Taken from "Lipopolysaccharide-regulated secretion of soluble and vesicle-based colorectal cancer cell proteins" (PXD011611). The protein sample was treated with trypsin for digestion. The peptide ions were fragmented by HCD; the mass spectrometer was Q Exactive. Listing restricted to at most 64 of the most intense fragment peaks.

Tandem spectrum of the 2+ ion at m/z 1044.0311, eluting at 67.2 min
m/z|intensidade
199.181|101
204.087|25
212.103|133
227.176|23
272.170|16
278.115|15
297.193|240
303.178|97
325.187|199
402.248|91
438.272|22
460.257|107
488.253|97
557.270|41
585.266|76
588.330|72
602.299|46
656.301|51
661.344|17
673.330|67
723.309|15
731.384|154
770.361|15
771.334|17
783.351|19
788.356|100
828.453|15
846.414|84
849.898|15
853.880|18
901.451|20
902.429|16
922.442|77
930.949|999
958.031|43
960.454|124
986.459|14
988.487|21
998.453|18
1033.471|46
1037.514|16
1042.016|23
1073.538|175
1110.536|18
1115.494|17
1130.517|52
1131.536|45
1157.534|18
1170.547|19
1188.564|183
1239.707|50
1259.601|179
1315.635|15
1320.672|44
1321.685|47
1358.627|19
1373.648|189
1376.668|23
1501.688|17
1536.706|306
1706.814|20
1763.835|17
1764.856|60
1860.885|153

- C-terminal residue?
  Arginine, i.e. R.

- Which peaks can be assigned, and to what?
    303.178 y2
  402.248 y3
  588.330 y4
  731.384 y5
  846.414 y6
  960.454 y7
  1073.538 y8
  1188.564 y9
  1259.601 y10
  1373.648 y11
  1536.706 y12
  1706.814 y14
  1763.835 y15
  1860.885 y16
  930.949 y16++
  227.176 b2
  438.272 b5
  1170.547 y9-H2O
  922.442 y16-NH3++
  199.181 a2
  212.103 int PGG
  278.115 int YN
  325.187 int IPGG
  488.253 int PGGIY
  557.270 int E[Methyl]WVQ

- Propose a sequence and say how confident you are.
  IIPGGIYNADLNDE[Methyl]WVQR
Probability correct: 0.90

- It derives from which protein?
  Cystatin-SN (CST1, P01037), residues 29 to 46.